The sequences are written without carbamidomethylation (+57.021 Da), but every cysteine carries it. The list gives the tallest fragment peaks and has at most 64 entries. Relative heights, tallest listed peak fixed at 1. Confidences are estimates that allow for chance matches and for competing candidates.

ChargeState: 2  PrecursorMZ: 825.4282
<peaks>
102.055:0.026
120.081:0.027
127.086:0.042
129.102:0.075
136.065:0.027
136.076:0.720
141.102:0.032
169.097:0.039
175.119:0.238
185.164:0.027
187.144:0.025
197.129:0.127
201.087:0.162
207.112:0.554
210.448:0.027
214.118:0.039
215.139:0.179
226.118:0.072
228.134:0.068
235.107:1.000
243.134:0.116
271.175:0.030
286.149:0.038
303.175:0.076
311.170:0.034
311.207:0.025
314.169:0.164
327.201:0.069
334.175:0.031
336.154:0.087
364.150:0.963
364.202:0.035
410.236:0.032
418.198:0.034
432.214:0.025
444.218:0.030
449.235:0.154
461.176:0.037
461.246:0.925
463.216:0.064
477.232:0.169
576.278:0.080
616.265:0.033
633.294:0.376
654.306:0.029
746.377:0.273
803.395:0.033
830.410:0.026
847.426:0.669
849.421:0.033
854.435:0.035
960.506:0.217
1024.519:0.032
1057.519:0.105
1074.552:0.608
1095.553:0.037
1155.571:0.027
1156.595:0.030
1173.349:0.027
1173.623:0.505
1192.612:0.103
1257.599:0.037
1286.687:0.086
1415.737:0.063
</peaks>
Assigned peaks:
175.119,y1 +R
303.175,y2 +Q
461.246,y4 +GT
576.278,y5 +D
633.294,y6 +G
746.377,y7 +L
847.426,y8 +T
960.506,y9 +L
1074.552,y10 +N
1173.623,y11 +V
1286.687,y12 +I
1415.737,y13 +E
235.107,b2 +YA
364.150,b3 +E
477.232,b4 +I
286.149,y2-NH3
444.218,y4-NH3
616.265,y6-NH3
830.410,y8-NH3
1057.519,y10-NH3
1156.595,y11-NH3
207.112,a2
336.154,a3
449.235,a4
187.144,LT-CO internal
197.129,LT-H2O internal
201.087,AE internal
214.118,VN internal
215.139,LT internal
228.134,NL internal
243.134,EI internal
314.169,AEI internal
327.201,IVN internal
102.055,Imm-E
136.076,Imm-Y
Proposed peptide: YAEIVNLTLGDGTQR
Confidence in the match: 0.99
Modified residues: none
Formula: C71H116N20O25
Calculated mass: 1648.8420 Da
Precursor error: -0.1 ppm
Bonds covered: 12 of 14
Protein: Vacuolar proton pump subunit B (PHATRDRAFT_24978, B7FQQ8)
Location: 54-68
Neutral mass: 1648.842 Da

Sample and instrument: Sample origin: Phaeodactylum tricornutum. The sample: strain: Pt1 CCMP2561; material: cells; time: 7 days. Digestion enzyme: trypsin. The instrument was Q Exactive HF, and the fragmentation method was HCD.